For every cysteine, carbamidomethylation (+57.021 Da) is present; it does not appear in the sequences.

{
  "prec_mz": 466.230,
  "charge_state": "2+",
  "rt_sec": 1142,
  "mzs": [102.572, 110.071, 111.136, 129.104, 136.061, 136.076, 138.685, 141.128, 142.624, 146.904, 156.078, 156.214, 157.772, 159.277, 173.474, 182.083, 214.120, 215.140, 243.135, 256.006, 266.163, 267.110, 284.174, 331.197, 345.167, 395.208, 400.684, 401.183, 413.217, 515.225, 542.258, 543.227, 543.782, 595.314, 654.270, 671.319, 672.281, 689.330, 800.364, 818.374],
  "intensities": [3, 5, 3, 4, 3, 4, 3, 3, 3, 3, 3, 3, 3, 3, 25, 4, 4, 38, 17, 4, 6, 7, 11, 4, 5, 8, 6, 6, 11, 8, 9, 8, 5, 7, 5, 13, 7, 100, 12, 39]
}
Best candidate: LEFEEHK [near certain, 99%]
Modified residues: none
Bond coverage: 5 of 6
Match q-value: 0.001
Observed mass: 930.445 Da
Identified fragments: 689.330 (y5) | 818.374 (y6) | 215.140 (a2) | 243.135 (b2) | 671.319 (y5-H2O) | 800.364 (y6-H2O) | 284.174 (y2) | 413.217 (y3) | 542.258 (y4) | 395.208 (y3-H2O) | 543.227 (internal FEEH) | 267.110 (internal EH) | 266.163 (y2-H2O) | 400.684 (y6-H2O 2+) | 110.071 (H immonium) | 345.167 (y5 2+) | 129.104 (y1-H2O)

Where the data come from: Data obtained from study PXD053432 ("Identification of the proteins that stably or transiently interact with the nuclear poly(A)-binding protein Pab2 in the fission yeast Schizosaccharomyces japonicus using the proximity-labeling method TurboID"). organism=Schizosaccharomyces japonicus. Recorded for this sample: material: vegetative cells; genotype: parental strain (untagged); treatment: no bait (parental control); extract: streptavidin enrichment of biotinylated proteins. Protein digestion was performed with trypsin. Tandem mass spectra were obtained on Orbitrap Fusion by means of HCD fragmentation.